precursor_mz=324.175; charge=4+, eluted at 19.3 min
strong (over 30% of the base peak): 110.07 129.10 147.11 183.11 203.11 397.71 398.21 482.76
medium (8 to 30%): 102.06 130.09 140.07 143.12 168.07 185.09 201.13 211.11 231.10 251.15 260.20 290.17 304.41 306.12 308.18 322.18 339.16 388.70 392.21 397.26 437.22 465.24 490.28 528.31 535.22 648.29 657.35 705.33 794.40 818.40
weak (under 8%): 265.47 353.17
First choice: TEVGLHEMHIK
Confidence: 99%
Mods: none
Elemental formula: C56H92N16O17S
Intensity explained: 62%
Bonds covered: 8 of 10
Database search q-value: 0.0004
Source protein: Filamin-B (FLNB, O75369)
Species: Homo sapiens
Precursor neutral mass: 1292.671 Da
Peak assignments: [(102.06, "Imm-E"), (110.07, "Imm-H"), (129.10, "y1-H2O"), (130.09, "y1-NH3"), (147.11, "y1"), (203.11, "a2"), (231.10, "b2"), (251.15, "int LH"), (260.20, "y2"), (265.47, "y6³⁺"), (322.18, "y8³⁺"), (388.70, "y6-H2O²⁺"), (397.26, "y3"), (397.71, "y6²⁺"), (398.21, "y10³⁺"), (437.22, "int GLHE"), (482.76, "y8²⁺"), (535.22, "int HEMH"), (657.35, "y5"), (794.40, "y6")]

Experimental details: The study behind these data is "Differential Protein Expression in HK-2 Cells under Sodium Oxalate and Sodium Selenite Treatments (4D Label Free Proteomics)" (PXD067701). Species sampled: Homo sapiens. Enzyme: trypsin. Note that the data were acquired on Q Exactive with HCD fragmentation.